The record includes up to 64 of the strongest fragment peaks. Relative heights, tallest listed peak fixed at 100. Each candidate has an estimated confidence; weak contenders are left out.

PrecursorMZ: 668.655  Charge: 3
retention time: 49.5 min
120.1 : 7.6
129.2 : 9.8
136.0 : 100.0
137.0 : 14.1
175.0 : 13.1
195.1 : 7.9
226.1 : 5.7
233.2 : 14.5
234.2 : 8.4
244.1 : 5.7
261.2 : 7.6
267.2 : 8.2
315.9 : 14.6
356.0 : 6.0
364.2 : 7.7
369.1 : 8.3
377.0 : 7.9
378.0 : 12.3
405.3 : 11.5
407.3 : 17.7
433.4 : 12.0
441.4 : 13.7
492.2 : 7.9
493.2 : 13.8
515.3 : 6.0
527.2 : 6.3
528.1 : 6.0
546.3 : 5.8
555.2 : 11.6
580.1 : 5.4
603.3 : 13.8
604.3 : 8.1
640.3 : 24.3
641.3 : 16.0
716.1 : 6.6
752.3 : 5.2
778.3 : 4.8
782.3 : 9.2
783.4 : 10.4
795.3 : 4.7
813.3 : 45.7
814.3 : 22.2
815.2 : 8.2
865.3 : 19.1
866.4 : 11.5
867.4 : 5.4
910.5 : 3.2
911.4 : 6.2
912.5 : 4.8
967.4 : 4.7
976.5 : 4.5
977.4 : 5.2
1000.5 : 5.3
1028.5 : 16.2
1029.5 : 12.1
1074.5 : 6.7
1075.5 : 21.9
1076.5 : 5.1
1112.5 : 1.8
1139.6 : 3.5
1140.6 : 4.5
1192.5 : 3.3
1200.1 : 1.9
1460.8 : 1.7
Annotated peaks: 546.3 y5, 603.3 y6, 716.1 y7, 813.3 y8, 407.3 y8++, 976.5 y9, 364.2 b3, 493.2 b4, 640.3 b5, 369.1 b6++, 865.3 b7, 433.4 b7++, 1028.5 b8, 795.3 y8-H2O, 120.1 imm F, 136.0 imm Y, 814.3 y8 M+1, 866.4 b7 M+1, 1029.5 b8 M+1
Sequence: IIHEFPQYYPIGHSSSE
Chance of being right: 0.99
Alternatives: none
Modifications: none; Formula: C93H130N22O28; Intensity explained: 50%; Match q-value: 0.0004; Residues whose order the peaks leave open: I1-H3, H13-E17

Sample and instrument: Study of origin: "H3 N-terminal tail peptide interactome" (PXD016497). Species sampled: Xenopus laevis. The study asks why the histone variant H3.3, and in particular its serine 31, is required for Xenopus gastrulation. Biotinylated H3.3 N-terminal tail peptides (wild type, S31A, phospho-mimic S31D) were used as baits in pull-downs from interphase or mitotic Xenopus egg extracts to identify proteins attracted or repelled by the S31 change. Sample details: material: egg extract; extract: biotinylated H3.3 N-terminal tail peptide pull-down, streptavidin beads. The protein sample was treated with trypsin for digestion. Spectra were recorded on Orbitrap Fusion using HCD fragmentation. Fragment tolerance: 0.5 m/z.